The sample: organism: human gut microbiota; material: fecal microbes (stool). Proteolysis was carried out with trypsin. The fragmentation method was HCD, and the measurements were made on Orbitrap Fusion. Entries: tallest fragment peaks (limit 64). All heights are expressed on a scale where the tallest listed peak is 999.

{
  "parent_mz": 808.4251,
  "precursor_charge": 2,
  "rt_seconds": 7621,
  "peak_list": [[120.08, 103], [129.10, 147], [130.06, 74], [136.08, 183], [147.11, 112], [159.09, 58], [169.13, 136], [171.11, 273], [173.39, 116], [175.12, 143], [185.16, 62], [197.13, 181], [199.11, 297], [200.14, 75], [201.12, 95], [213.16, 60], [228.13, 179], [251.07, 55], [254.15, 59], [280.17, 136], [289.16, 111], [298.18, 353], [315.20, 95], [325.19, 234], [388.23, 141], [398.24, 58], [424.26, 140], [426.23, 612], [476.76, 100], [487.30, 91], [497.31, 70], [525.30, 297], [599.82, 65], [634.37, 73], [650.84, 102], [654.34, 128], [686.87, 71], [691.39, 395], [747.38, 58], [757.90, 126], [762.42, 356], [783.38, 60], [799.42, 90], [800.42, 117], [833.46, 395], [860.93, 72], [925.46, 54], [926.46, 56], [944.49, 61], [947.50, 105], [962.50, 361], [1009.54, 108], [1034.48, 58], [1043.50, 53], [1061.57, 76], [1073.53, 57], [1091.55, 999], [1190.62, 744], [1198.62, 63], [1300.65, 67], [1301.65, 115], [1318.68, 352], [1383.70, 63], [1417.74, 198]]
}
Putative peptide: no confident match